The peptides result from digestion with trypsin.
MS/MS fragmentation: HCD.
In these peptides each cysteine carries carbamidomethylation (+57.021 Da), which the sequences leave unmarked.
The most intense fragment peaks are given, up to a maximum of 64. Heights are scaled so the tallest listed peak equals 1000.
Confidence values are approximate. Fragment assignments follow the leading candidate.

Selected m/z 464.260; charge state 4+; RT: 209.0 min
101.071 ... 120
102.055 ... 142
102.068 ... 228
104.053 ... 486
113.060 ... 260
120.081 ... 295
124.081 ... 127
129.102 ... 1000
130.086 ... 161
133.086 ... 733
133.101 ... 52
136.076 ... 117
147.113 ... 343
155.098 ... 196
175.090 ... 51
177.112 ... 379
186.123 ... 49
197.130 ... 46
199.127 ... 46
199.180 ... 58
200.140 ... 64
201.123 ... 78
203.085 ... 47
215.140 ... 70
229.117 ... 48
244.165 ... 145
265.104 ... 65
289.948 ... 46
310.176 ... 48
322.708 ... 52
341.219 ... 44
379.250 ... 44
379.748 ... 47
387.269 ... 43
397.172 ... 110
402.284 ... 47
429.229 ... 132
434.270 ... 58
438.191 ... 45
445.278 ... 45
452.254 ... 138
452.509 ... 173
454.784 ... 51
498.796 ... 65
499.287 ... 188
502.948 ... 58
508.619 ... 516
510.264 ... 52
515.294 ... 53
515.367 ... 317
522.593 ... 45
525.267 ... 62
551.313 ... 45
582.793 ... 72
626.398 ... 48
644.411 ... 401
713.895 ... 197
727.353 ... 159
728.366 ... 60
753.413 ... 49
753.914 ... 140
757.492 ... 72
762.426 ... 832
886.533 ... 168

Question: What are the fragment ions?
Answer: 147.113 y(1) +K; 402.284 y(3) +RV; 515.367 y(4) +L; 644.411 y(5) +E; 322.708 y(5)^2; 757.492 y(6) +I; 379.250 y(6)^2; 886.533 y(7) +E; 713.895 y(12)^2; 762.426 y(13)^2 +P; 508.619 y(13)^3; 551.313 y(14)^3 +K; 203.085 b(2) +MA; 727.353 b(7); 129.102 y(1)-18; 130.086 y(1)-17; 626.398 y(5)-18; 498.796 y(8)-18^2; 499.287 y(8)-17^2; 753.413 y(13)-18^2; 753.914 y(13)-17^2; 175.090 a(2); 200.140 int AK; 201.123 int DI-28; 229.117 int DI; 397.172 int PPSD; 101.071 imm Q; 102.055 imm E; 104.053 imm M

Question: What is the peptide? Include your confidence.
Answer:
#1 MAKPPSDIQEIELRVK (prob. 0.99)

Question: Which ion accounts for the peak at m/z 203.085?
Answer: The peak at m/z 203.085 belongs to b(2), i.e. the first 2 residues (MA), charge 1+.

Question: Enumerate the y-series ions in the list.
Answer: y1, y3, y4, y5, y6, y7, y12, y13 and y14.